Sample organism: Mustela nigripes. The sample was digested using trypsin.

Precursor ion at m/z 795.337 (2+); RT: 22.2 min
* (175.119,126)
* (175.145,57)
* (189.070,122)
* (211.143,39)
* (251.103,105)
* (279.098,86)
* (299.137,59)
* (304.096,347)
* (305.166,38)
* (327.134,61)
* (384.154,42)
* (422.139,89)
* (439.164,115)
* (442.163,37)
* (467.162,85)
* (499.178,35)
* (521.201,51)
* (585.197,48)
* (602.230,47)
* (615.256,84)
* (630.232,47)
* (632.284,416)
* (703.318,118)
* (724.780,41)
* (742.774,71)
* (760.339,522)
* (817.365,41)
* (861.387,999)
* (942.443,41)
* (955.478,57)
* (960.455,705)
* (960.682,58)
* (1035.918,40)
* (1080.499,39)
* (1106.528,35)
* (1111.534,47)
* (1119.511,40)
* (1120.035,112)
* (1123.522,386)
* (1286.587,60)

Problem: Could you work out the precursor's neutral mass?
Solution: With 1.00728 as the proton mass, (m/z − 1.00728) × 2 = 1588.659 Da.

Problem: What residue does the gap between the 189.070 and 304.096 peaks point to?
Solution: Peak-to-peak difference 115.026; matches aspartate (D), residue mass 115.027.

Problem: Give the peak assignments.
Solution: y1+ = 175.119 | y5+ = 632.284 | y6+ = 703.318 | y7+ = 760.339 | y8+ = 861.387 | y9+ = 960.455 | y10+ = 1123.522 | y11+ = 1286.587 | b2+ = 189.070 | b3+ = 304.096 | b4+ = 467.162 | b5+ = 630.232 | y5-NH3+ = 615.256 | y9-H2O+ = 942.443 | a4+ = 439.164 | a5+ = 602.230 | int DY-CO = 251.103 | int DY = 279.098 | int YY-CO = 299.137 | int YY = 327.134 | int DYY = 442.163

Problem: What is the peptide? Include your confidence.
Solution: GMDYYVTGAPC[+57.0215]AER
Confidence in the match: very high, 99%
Other contenders: none in contention

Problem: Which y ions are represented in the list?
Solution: y1, y5, y6, y7, y8, y9, y10 and y11.

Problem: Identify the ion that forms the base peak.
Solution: The signal at m/z 861.387 corresponds to y8+, namely the last 8 residues (TGAPCAER), charge 1+.

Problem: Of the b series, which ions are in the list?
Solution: b2, b3, b4 and b5.

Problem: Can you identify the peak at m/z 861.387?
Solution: The ion y8+ accounts for m/z 861.387: the last 8 residues (TGAPCAER), charge 1+.